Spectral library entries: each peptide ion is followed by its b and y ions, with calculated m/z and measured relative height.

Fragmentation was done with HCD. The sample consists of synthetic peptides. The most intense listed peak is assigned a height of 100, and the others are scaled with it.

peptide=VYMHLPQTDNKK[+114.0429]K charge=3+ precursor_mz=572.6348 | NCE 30
mz[147.113]=23 "y1"
mz[263.139]=56 "b2"
mz[316.198]=14 "y4++"
mz[373.711]=5 "y5++"
mz[389.251]=7 "y2"
mz[394.180]=14 "b3"
mz[424.235]=6 "y6++"
mz[488.265]=11 "y7++"
mz[517.346]=10 "y3"
mz[531.238]=14 "b4"
mz[536.791]=76 "y8++"
mz[593.333]=50 "y9++"
mz[631.389]=23 "y4"
mz[644.323]=27 "b5"
mz[661.862]=72 "y10++"
mz[727.383]=75 "y11++"
mz[741.375]=8 "b6"
mz[746.416]=14 "y5"
mz[808.914]=43 "y12++"
mz[847.463]=31 "y6"
mz[869.434]=6 "b7"
mz[1072.575]=100 "y8"
mz[1185.659]=9 "y9"

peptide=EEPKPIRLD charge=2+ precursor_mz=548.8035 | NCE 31
mz[259.092]=7 "b2"
mz[307.187]=3 "y5++"
mz[371.235]=4 "y6++"
mz[403.230]=2 "y3"
mz[419.761]=65 "y7++"
mz[425.743]=2 "b7++"
mz[482.285]=2 "b8++"
mz[484.282]=1 "y8++"
mz[516.314]=2 "y4"
mz[613.367]=100 "y5"
mz[741.462]=6 "y6"
mz[838.515]=31 "y7"

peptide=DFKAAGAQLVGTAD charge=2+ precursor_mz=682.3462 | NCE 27
mz[134.045]=14 "y1"
mz[205.082]=100 "y2"
mz[263.103]=7 "b2"
mz[306.130]=20 "y3"
mz[363.151]=54 "y4"
mz[391.198]=8 "b3"
mz[395.198]=32 "b8++"
mz[451.740]=65 "b9++"
mz[462.219]=56 "y5"
mz[501.274]=44 "b10++"
mz[529.785]=19 "b11++"
mz[533.272]=34 "b5"
mz[575.304]=16 "y6"
mz[580.309]=16 "b12++"
mz[590.293]=10 "b6"
mz[615.828]=8 "b13++"
mz[661.330]=24 "b7"
mz[703.362]=10 "y7"
mz[774.399]=2 "y8"
mz[789.389]=53 "b8"
mz[831.421]=5 "y9"
mz[902.473]=72 "b9"
mz[1001.541]=58 "b10"
mz[1058.563]=15 "b11"
mz[1101.590]=5 "y12"
mz[1159.611]=11 "b12"

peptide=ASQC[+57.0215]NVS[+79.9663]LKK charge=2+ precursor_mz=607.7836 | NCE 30
mz[147.113]=100 "y1"
mz[159.076]=69 "b2"
mz[275.208]=62 "y2"
mz[287.135]=29 "b3"
mz[447.166]=41 "b4"
mz[528.749]=36 "y8++"
mz[555.290]=53 "y4"
mz[768.402]=34 "y6"
mz[928.432]=53 "y7"

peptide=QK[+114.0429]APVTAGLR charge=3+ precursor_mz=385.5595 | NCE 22
mz[175.119]=7 "y1"
mz[208.634]=8 "y4++"
mz[259.158]=19 "y5++"
mz[270.150]=8 "b4++"
mz[288.203]=5 "y2"
mz[319.685]=3 "b5++"
mz[345.224]=59 "y3"
mz[357.219]=3 "y7++"
mz[370.208]=6 "b6++"
mz[416.262]=71 "y4"
mz[442.241]=7 "b3"
mz[517.309]=100 "y5"
mz[539.294]=2 "b4"
mz[616.378]=3 "y6"
mz[638.362]=20 "b5"
mz[713.430]=2 "y7"
mz[739.410]=6 "b6"

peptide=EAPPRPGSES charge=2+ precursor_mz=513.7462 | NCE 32
mz[106.050]=5 "y1"
mz[201.087]=5 "b2"
mz[365.180]=3 "y7++"
mz[413.706]=100 "y8++"
mz[476.199]=5 "y5"
mz[632.300]=4 "y6"
mz[729.353]=40 "y7"
mz[826.405]=30 "y8"

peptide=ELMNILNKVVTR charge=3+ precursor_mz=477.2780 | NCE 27
mz[175.119]=4 "y1"
mz[243.134]=6 "b2"
mz[276.167]=11 "y2"
mz[301.703]=4 "y5++"
mz[358.724]=18 "y6++"
mz[375.235]=37 "y3"
mz[415.266]=45 "y7++"
mz[471.808]=38 "y8++"
mz[474.303]=21 "y4"
mz[528.830]=84 "y9++"
mz[594.350]=100 "y10++"
mz[602.398]=6 "y5"
mz[650.892]=6 "y11++"
mz[716.441]=13 "y6"
mz[829.525]=12 "y7"
mz[942.609]=2 "y8"

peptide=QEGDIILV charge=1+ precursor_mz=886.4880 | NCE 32
mz[258.108]=41 "b2"
mz[315.130]=18 "b3"
mz[430.157]=100 "b4"
mz[543.241]=77 "b5"
mz[656.325]=34 "b6"

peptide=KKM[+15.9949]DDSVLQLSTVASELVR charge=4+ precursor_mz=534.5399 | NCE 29
mz[129.102]=4 "b2++"
mz[175.119]=11 "y1"
mz[194.139]=1 "y3++"
mz[274.187]=10 "y2"
mz[302.177]=9 "y5++"
mz[317.647]=3 "b5++"
mz[337.695]=6 "y6++"
mz[354.515]=5 "b9+++"
mz[387.229]=3 "y7++"
mz[387.271]=27 "y3"
mz[410.697]=7 "b7++"
mz[421.220]=4 "b11+++"
mz[437.753]=1 "y8++"
mz[467.239]=15 "b8++"
mz[516.314]=26 "y4"
mz[519.260]=2 "b4"
mz[531.268]=51 "b9++"
mz[587.810]=36 "b10++"
mz[603.346]=83 "y5"
mz[631.326]=8 "b11++"
mz[634.286]=2 "b5"
mz[674.383]=100 "y6"
mz[681.850]=23 "b12++"
mz[721.319]=2 "b6"
mz[731.385]=9 "b13++"
mz[766.903]=5 "b14++"
mz[773.452]=17 "y7"
mz[820.387]=4 "b7"
mz[874.499]=14 "y8"
mz[933.471]=5 "b8"
mz[961.531]=4 "y9"
mz[1061.530]=2 "b9"

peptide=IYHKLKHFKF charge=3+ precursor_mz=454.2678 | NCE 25
mz[166.086]=17 "y1"
mz[277.155]=11 "b2"
mz[289.658]=13 "y4++"
mz[294.181]=7 "y2"
mz[414.214]=5 "b3"
mz[441.250]=4 "y3"
mz[460.777]=11 "b7++"
mz[474.295]=9 "y7++"
mz[534.311]=7 "b8++"
mz[542.309]=9 "b4"
mz[542.824]=100 "y8++"
mz[578.309]=6 "y4"
mz[598.359]=12 "b9++"
mz[624.356]=72 "y9++"
mz[783.488]=4 "b6"
mz[819.488]=7 "y6"
mz[947.583]=7 "y7"